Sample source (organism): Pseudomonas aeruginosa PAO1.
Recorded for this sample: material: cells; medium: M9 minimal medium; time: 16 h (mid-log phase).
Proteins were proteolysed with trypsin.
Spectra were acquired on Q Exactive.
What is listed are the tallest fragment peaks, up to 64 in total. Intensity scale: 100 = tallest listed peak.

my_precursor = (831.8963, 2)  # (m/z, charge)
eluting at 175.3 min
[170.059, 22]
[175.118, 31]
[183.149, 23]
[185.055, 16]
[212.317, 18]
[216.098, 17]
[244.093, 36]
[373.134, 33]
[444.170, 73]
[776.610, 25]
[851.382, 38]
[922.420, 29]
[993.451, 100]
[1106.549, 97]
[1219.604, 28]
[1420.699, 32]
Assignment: NEEAILAAAEEEFAR, probability 90%
Calculated monoisotopic mass: 1661.7897 Da | Backbone bonds with an ion: 8 of 14 | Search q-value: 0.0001 | Observed mass: 1661.778 Da | Order taken from the database: N1-E2, A9-A14
Peak identities:
175.12,y1+
851.38,y7+
922.42,y8+
993.45,y9+
1106.55,y10+
244.09,b2+
373.13,b3+
444.17,b4+
216.10,a2+